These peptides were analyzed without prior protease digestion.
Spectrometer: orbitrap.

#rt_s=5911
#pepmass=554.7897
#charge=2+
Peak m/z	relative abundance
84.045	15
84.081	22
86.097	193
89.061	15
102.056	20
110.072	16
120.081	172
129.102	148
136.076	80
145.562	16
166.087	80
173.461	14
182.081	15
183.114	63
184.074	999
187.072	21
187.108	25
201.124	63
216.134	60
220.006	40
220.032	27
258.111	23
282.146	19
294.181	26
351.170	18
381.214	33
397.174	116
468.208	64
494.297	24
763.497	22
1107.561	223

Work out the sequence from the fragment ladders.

Precursor m/z 554.7897 at 2+ works out to 1107.565 Da neutral mass.

The y series is read from the C-terminus and starts from water plus a proton (19.018):
y1 166.087: +147.069 = F
y2 294.181: +128.094 = K
y3 381.214: +87.033 = S
y4 494.297: +113.083 = L/I
From the last y ion to the intact peptide (MH+): 614.28 = a gap (residues unknown)

b ladder (N-terminus first), start = proton (1.007):
b(n) 282.146: +281.139 = a gap (residues unknown)
b(n) 397.174: +115.028 = D
b(n) 468.208: +71.034 = A

The complement of y 494.297 lies 147.07 from b 468.208: F

What the steps support is <281.139>DAFLSKF; they leave the rest open. Read L as L or I.

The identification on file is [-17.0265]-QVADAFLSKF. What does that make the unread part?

281.139: [-17.0265]-QVA, 281.138 by calculation
Total: 1107.560 Da calculated, 1107.565 Da from the precursor.

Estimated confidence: near certain
Explained peaks:
* 166.087 = y1
* 294.181 = y2
* 381.214 = y3
* 494.297 = y4
* 282.146 = b3
* 397.174 = b4
* 468.208 = b5
* 84.045 = a1
* 183.114 = a2
* 258.111 = int(ADA)
* 84.081 = imm. K-NH3
* 86.097 = imm. L/I
* 120.081 = imm. F